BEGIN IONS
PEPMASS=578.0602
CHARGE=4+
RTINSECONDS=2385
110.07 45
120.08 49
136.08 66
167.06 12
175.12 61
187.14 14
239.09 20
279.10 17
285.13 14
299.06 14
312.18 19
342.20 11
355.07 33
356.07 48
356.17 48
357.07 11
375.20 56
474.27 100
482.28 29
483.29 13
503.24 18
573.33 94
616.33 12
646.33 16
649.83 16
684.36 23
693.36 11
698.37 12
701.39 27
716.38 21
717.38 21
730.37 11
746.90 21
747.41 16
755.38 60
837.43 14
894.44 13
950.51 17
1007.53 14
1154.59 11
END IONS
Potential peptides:
1. FAHFINSPLRDPNVQVVAER: near certain, 99%
Calculated mass: 2308.2076 Da
Precursor mass error: +1.7 ppm
Explained intensity: 59%
Cleavages seen: 12 of 19
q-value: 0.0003
Observed mass: 2308.212 Da
Explained peaks: 110.07: Imm-H, 120.08: Imm-F, 175.12: y1, 285.13: internal HF, 342.20: y6-H2O 2+, 356.17: b3, 375.20: y3, 474.27: y4, 503.24: b4, 573.33: y5, 616.33: b5, 649.83: b11 2+, 684.36: y6-NH3, 693.36: internal PLRDPN, 698.37: b12 2+, 701.39: y6, 730.37: b6, 755.38: b13 2+

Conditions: Proteolytic enzyme: trypsin. Mass spectrometer Q Exactive, fragmentation HCD.